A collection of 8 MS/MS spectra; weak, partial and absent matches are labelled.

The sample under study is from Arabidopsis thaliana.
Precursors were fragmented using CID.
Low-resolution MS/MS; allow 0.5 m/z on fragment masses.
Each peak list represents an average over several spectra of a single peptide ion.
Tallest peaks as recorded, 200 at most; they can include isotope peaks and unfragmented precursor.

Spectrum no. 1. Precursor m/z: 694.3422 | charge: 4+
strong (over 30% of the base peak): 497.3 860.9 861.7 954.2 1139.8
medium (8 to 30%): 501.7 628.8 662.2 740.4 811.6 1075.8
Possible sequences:
* [iTRAQ8plex]-ATPGHTAGC[Carbamidomethyl]VTYVTGEGADQPQPR	90%
Backbone bonds with an ion: 7 of 23
Interpreted peaks: 497.3 is y4+ | 740.4 is y6+ | 811.6 is y7+ | 628.8 is b10++ | 860.9 is b14++ | 954.2 is b16++ | 1075.8 is b19++ | 1139.8 is b20++

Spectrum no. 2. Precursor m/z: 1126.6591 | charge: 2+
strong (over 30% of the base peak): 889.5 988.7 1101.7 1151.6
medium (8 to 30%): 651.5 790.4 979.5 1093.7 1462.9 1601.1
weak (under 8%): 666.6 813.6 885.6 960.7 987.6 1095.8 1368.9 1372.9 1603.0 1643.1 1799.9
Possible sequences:
* [iTRAQ8plex]-EENLVVLPGIAFSQK[iTRAQ8plex]	99%
Backbone bonds with an ion: 7 of 14
Interpreted peaks: 666.6 is y3+ | 813.6 is y4+ | 1151.6 is y8+ | 1462.9 is y11+ | 790.4 is b4+ | 889.5 is b5+ | 988.7 is b6+ | 1101.7 is b7+ | 1368.9 is b10+ | 979.5 is y6-H2O+ | 960.7 is a6+

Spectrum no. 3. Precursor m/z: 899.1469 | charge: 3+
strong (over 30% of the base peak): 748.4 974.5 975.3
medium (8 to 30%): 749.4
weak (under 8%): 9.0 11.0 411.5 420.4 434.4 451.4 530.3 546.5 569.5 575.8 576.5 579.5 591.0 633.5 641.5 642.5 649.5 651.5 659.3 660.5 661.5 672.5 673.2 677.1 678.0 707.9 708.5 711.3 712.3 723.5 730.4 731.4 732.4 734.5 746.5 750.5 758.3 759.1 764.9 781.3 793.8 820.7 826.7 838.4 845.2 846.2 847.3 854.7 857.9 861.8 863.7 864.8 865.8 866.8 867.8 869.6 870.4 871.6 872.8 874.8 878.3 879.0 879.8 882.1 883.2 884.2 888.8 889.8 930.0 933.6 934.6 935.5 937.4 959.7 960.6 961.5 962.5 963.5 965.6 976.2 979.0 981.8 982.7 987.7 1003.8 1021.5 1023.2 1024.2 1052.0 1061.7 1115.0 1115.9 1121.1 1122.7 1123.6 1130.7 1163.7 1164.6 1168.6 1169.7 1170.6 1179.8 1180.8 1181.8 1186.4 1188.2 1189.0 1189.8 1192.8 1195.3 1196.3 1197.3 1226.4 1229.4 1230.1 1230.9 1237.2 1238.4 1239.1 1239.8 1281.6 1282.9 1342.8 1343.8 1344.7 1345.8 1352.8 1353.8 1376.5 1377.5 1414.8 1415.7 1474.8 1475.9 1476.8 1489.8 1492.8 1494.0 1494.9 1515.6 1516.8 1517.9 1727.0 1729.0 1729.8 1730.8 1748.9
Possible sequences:
* [iTRAQ8plex]-Q[Deamidated]VQC[Carbamidomethyl]ISFIAYK[iTRAQ8plex]PPSFTEA	45%
* [iTRAQ8plex]-QVQ[Deamidated]C[Carbamidomethyl]ISFIAYK[iTRAQ8plex]PPSFTEA	40%
Interpreted peaks (first sequence): 748.4 is y7+ | 677.1 is b9++ | 974.5 is b11++ | 749.4 is y7+ 13C

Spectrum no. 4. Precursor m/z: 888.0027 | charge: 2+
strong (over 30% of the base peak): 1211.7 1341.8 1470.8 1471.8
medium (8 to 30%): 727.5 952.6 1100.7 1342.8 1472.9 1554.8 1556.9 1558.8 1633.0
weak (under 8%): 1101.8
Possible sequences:
* [iTRAQ8plex]-EIQMQNYLK[iTRAQ8plex]	99%
Backbone bonds with an ion: 4 of 8
Interpreted peaks: 727.5 is y3+ | 1100.7 is y6+ | 1341.8 is y8+ | 1211.7 is b7+ | 952.6 is y5-NH3+ | 1101.8 is y6+ 13C | 1342.8 is y8+ 13C

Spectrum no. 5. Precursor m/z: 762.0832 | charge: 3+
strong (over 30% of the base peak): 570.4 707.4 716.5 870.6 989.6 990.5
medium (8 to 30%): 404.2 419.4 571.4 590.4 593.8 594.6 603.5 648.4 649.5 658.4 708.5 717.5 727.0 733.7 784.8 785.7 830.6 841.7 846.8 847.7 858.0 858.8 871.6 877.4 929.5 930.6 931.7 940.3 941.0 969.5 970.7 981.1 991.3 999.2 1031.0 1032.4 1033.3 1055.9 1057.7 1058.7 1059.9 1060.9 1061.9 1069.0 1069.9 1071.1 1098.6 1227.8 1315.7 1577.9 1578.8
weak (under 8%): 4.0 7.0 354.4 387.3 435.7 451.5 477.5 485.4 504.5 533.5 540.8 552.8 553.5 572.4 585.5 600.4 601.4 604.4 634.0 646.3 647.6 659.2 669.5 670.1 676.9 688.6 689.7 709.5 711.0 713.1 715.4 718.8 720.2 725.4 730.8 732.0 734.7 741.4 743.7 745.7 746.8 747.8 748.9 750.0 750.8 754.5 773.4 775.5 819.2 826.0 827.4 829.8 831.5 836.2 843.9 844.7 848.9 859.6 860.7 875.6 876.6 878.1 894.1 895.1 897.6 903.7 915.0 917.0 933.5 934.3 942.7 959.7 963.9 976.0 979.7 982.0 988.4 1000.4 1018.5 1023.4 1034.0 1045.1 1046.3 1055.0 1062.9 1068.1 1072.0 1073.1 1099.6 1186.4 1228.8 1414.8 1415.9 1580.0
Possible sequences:
* [iTRAQ8plex]-NIAIGGVQEEVYHPNALR	99%
Backbone bonds with an ion: 15 of 17
Interpreted peaks: 570.4 is y5+ | 707.4 is y6+ | 870.6 is y7+ | 969.5 is y8+ | 1098.6 is y9+ | 1227.8 is y10+ | 784.8 is y14++ | 841.7 is y15++ | 877.4 is y16++ | 933.5 is y17++ | 419.4 is b1+ | 603.5 is b3+ | 716.5 is b4+ | 773.4 is b5+ | 830.6 is b6+ | 929.5 is b7+ | 1057.7 is b8+ | 593.8 is b9++ | 1315.7 is b10+ | 658.4 is b10++ | 1414.8 is b11+ | 1577.9 is b12+ | 858.0 is b13++ | 999.2 is b16++ | 1055.9 is b17++ | 990.5 is b16-H2O++ or b16-NH3++ | 571.4 is y5+ 13C | 604.4 is b3+ 13C | 708.5 is y6+ 13C | 717.5 is b4+ 13C | 831.5 is b6+ 13C | 871.6 is y7+ 13C | 930.6 is b7+ 13C | 1058.7 is b8+ 13C | 1099.6 is y9+ 13C | 1228.8 is y10+ 13C | 1578.8 is b12+ 13C

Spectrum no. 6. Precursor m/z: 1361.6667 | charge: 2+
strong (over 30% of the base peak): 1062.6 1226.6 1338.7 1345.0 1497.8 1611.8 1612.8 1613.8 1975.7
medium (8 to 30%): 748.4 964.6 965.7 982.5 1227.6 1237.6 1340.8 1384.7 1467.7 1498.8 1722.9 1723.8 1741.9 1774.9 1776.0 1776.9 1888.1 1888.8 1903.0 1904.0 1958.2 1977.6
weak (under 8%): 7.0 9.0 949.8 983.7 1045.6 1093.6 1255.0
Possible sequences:
* [iTRAQ8plex]-QDISSFEGSEIYNQADAAGFIR	90%
Backbone bonds with an ion: 10 of 21
Interpreted peaks: 1062.6 is y10+ | 1338.7 is y12+ | 1467.7 is y13+ | 1611.8 is y15+ | 1888.1 is y17+ | 748.4 is b4+ | 982.5 is b6+ | 1384.7 is b10+ | 1497.8 is b11+ | 1774.9 is b13+ | 1903.0 is b14+ | 1045.6 is y10-NH3+ | 1722.9 is y16-H2O+ | 964.6 is b6-H2O+ | 1093.6 is b7-H2O+ | 1237.6 is b9-H2O+ | 965.7 is b6-H2O+ 13C | 983.7 is b6+ 13C | 1498.8 is b11+ 13C | 1612.8 is y15+ 13C | 1776.0 is b13+ 13C | 1904.0 is b14+ 13C

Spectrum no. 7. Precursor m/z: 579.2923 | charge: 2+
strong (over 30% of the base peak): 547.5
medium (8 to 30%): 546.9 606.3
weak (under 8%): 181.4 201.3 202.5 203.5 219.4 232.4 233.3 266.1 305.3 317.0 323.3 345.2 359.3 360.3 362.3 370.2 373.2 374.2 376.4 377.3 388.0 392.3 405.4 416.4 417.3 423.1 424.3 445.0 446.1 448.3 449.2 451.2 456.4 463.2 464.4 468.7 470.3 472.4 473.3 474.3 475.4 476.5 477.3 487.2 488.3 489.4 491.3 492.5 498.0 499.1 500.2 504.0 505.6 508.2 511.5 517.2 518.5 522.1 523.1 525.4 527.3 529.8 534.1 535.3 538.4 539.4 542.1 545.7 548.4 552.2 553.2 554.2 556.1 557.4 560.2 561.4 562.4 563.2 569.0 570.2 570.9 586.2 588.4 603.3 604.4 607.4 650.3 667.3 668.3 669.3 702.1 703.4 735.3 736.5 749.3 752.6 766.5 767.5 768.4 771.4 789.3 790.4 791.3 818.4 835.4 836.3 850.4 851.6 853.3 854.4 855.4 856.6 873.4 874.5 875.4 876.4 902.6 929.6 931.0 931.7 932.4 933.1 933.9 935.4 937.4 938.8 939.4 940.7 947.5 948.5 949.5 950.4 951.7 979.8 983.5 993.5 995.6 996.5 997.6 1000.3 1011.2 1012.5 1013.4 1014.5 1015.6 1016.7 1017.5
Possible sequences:
* [iTRAQ8plex]-SVDETM[Oxidation]R	90%
Backbone bonds with an ion: 2 of 6
Interpreted peaks: 552.2 is y4+ | 606.3 is b3+ | 735.3 is b4+ | 570.2 is p-H2O++ | 553.2 is y4+ 13C | 607.4 is b3+ 13C | 736.5 is b4+ 13C

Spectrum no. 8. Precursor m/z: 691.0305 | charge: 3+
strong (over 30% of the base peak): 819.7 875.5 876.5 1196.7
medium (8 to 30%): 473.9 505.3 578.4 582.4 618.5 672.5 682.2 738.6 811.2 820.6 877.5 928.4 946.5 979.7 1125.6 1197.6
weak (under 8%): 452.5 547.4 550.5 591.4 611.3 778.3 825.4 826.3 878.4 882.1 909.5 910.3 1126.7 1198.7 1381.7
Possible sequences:
* [iTRAQ8plex]-ATGIPYAFAPC[Carbamidomethyl]IAVC[Carbamidomethyl]R	90%
Backbone bonds with an ion: 7 of 15
Interpreted peaks: 505.3 is y4+ | 618.5 is y5+ | 778.3 is y6+ | 875.5 is y7+ | 946.5 is y8+ | 473.9 is y8++ | 547.4 is y9++ | 1125.6 is b8+ | 1196.7 is b9+ | 819.7 is b13++ | 876.5 is y7+ 13C | 1126.7 is b8+ 13C | 1197.6 is b9+ 13C